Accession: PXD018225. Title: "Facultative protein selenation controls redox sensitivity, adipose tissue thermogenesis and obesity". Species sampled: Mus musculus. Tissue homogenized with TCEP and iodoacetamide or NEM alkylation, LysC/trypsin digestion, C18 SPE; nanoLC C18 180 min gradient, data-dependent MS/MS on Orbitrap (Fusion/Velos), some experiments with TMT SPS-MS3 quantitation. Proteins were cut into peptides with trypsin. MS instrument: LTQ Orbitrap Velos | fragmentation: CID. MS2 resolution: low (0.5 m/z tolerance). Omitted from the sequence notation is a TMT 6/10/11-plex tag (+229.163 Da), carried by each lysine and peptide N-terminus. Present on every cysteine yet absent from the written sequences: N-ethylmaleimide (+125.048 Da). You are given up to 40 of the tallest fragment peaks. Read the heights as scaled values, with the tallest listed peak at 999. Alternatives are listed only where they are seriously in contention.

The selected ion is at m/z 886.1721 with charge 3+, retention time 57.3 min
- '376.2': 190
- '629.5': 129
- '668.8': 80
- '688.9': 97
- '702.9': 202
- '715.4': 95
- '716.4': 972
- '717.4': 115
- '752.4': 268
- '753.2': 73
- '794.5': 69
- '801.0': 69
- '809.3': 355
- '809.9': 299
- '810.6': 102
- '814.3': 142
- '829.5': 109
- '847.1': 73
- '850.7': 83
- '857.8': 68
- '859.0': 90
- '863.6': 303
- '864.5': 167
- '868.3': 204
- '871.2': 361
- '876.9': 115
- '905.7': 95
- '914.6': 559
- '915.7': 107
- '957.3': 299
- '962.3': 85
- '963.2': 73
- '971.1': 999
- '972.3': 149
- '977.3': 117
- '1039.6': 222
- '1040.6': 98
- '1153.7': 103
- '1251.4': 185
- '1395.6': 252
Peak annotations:
- 376.2: y1 +K
- 716.4: y4 +PEN
- 829.5: y5 +I
- 1039.6: y7 +PL
- 1153.7: y8 +N
- 629.5: b8^2
- 702.9: b9^2 +F
- 752.4: b10^2 +V
- 809.3: b11^2 +N
- 857.8: b12^2 +P
- 914.6: b13^2 +L
- 971.1: b14^2 +I
- 905.7: b13-H2O^2
- 717.4: y4 13C
- 1040.6: y7 13C
Likeliest peptide: DSENKGPAFVNPLIPENK
Estimated probability: 90%
Mods: only the fixed ones | Elemental formula: C111[13C]12H197N26[15N]3O35 | Mass error: +3.9 ppm | Bond coverage: 8 of 17 | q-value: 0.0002 | Taxon: Mus musculus | Precursor neutral mass: 2655.494 Da | Residues whose order the peaks leave open: D1-A8, P15-N17